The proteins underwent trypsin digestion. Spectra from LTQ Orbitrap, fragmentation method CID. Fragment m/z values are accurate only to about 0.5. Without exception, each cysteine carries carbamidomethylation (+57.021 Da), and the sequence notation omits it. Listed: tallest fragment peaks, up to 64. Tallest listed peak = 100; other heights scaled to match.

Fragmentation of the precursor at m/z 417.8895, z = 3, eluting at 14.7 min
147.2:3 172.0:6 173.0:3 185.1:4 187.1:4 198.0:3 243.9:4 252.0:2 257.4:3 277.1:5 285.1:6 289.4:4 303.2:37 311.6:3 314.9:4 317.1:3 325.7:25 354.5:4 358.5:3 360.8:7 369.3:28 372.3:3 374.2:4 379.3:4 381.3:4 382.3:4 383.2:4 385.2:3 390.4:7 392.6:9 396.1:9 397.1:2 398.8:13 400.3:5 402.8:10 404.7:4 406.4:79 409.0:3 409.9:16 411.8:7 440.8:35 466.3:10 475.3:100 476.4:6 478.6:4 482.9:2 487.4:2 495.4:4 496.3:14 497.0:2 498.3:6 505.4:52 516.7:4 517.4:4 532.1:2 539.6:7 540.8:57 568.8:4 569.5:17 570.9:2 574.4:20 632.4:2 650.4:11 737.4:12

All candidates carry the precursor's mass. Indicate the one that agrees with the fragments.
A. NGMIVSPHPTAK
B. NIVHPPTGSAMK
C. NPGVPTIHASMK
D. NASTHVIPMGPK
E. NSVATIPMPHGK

Option: A; peptide: NGMIVSPHPTAK.

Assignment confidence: 99%
Fragment matches: 475.3 (y9^2), 540.8 (y10^2), 303.2 (b3), 369.3 (y7^2), 325.7 (y6^2), 569.5 (y11^2), 409.9 (b8-18^2 or y8-18^2), 737.4 (y7), 650.4 (y6), 466.3 (y9-18^2), 172.0 (b2), 147.2 (y1)